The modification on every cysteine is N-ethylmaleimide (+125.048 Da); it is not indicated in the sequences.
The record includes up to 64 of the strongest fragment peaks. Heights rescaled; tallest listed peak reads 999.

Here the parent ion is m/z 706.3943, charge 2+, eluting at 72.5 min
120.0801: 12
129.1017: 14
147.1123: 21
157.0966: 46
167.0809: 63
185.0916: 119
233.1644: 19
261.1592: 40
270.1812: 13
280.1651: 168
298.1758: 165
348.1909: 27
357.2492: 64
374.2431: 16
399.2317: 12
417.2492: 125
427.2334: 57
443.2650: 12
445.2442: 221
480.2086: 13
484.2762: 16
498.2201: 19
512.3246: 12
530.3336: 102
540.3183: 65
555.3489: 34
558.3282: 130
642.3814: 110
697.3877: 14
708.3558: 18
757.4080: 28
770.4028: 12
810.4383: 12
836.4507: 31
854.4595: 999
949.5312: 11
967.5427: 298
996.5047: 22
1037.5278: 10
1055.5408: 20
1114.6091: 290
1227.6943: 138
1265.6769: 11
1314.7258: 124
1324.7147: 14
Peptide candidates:
1) PSLFLPDSPTPIK: 0.80
2) PSLFLPDSPTPLK: 0.20
Observed mass: 1410.774 Da
Interpreted peaks for the leading candidate: 120.0801 imm(F); 129.1017 y1-H2O; 147.1123 y1; 157.0966 a2; 167.0809 b2-H2O; 185.0916 b2; 233.1644 internal LF-CO; 261.1592 internal LF; 270.1812 a3; 280.1651 b3-H2O; 298.1758 b3; 348.1909 internal SLF; 357.2492 y3; 374.2431 internal LFL; 417.2492 a4; 427.2334 b4-H2O; 445.2442 b4; 484.2762 y9++; 498.2201 internal PDSPT; 530.3336 a5; 540.3183 b5-H2O; 555.3489 y5; 558.3282 b5; 642.3814 y6; 697.3877 precursor-H2O++; 757.4080 y7; 770.4028 b7; 836.4507 y8-H2O; 854.4595 y8; 949.5312 y9-H2O; 967.5427 y9; 1037.5278 b10-H2O; 1055.5408 b10; 1114.6091 y10; 1227.6943 y11; 1265.6769 b12; 1314.7258 y12

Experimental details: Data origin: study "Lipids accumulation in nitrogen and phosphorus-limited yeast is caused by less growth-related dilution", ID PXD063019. The study covers Yarrowia lipolytica and Rhodotorula toruloides. Sample details: strain: IFO0880; material: cells; method: label-free data-dependent acquisition, Orbitrap Fusion Lumos. The peptides come from proteins digested with trypsin. Precursors were fragmented using HCD.